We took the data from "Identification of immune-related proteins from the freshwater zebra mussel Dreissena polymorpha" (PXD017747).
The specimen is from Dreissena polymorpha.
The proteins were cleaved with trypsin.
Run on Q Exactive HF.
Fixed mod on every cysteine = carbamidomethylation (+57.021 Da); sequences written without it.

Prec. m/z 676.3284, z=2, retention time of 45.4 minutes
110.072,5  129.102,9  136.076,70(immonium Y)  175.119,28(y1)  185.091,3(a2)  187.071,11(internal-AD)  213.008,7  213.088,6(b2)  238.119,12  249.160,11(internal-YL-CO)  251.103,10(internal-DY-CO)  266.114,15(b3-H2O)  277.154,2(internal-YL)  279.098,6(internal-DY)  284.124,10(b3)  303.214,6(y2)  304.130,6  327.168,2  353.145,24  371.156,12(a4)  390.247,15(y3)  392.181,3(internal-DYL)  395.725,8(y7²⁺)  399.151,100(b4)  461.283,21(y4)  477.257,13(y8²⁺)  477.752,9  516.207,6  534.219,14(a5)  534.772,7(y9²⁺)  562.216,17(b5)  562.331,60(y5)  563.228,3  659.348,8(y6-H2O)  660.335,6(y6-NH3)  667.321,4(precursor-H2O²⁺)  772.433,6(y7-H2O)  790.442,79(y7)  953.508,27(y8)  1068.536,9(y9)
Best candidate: (pyro)-QTADYLDTASKR
Confidence: 0.99
Also possible: n/a
Elemental formula: C57H90N16O22 | Calculated monoisotopic mass: 1350.6416 Da | Explained intensity: 88% | Bond coverage: 9 of 11 | Protein: Uncharacterized protein (DPMN_108189, A0A9D4QKP6) | Residues: 73-84 | Taxon: Dreissena polymorpha | Precursor neutral mass: 1350.642 Da